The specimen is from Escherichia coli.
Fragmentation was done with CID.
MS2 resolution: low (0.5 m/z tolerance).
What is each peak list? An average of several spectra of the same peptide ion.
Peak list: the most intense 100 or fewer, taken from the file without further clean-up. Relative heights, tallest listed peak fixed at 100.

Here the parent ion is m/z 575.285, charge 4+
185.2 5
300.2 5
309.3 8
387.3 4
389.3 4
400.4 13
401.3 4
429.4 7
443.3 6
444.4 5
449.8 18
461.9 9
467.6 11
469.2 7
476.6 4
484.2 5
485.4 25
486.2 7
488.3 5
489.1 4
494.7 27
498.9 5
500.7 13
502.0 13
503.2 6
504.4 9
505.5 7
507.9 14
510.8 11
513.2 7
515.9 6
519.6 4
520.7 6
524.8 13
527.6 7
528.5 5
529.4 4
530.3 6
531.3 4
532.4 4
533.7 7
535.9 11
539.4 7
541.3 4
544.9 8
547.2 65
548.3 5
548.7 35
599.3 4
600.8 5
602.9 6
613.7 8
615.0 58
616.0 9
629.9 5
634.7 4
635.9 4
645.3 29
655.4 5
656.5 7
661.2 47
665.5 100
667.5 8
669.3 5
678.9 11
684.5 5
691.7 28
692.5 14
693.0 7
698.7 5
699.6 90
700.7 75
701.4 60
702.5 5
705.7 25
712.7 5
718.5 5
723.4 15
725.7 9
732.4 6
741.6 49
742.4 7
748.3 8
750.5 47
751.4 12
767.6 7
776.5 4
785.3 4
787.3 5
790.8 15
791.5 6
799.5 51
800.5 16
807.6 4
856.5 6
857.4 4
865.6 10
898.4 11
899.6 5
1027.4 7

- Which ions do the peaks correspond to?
  485.4 (b10(2+)) | 535.9 (b11(2+)) | 615.0 (y10(2+)) | 665.5 (y11(2+)) | 691.7 (y5) | 705.7 (y19(3+)) | 750.5 (y13(2+)) | 799.5 (b8) | 865.6 (y15(2+))

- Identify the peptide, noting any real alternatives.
  LADPTAMVVATVDEHGQPYQR
Estimated probability: 99%
Alternative assignments: none